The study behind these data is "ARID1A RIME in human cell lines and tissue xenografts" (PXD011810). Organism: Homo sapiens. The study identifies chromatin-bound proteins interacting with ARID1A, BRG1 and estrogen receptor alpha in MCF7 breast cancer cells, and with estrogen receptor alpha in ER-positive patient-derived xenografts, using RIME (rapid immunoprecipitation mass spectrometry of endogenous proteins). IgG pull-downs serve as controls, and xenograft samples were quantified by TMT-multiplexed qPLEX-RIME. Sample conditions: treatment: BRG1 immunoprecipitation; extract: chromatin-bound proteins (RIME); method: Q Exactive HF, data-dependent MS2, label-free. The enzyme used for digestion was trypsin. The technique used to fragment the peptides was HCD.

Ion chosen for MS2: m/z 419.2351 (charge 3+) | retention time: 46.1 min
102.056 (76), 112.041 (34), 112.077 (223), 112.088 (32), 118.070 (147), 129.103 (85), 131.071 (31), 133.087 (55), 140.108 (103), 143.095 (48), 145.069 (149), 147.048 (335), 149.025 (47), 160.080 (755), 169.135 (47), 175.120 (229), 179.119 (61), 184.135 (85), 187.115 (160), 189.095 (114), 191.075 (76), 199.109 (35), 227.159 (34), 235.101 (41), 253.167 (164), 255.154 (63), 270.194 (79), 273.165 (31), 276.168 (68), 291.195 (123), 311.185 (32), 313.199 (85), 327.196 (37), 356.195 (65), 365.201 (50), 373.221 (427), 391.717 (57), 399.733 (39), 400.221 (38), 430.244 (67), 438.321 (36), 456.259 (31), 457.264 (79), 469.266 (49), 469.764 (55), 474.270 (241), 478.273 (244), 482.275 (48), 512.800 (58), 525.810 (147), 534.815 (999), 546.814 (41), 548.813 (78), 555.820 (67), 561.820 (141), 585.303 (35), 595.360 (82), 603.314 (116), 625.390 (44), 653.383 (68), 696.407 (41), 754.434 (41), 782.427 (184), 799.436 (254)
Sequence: NGPGMLVLTPTR - 90%
Chemical formula: C54H94N16O16S
Calculated monoisotopic mass: 1254.6754 Da
Intensity explained: 20%
Backbone bonds with an ion: 4 of 11
Species: Homo sapiens
Precursor neutral mass: 1254.683 Da
Residues whose order the peaks leave open: N1-L8
What each peak is: 112.088 [immonium R-NH3]; 175.120 [y1]; 187.115 [y3++]; 276.168 [y2]; 356.195 [y3-NH3]; 373.221 [y3]; 456.259 [y4-H2O]; 457.264 [y8-NH3++]; 474.270 [y4]; 754.434 [a8]; 782.427 [b8]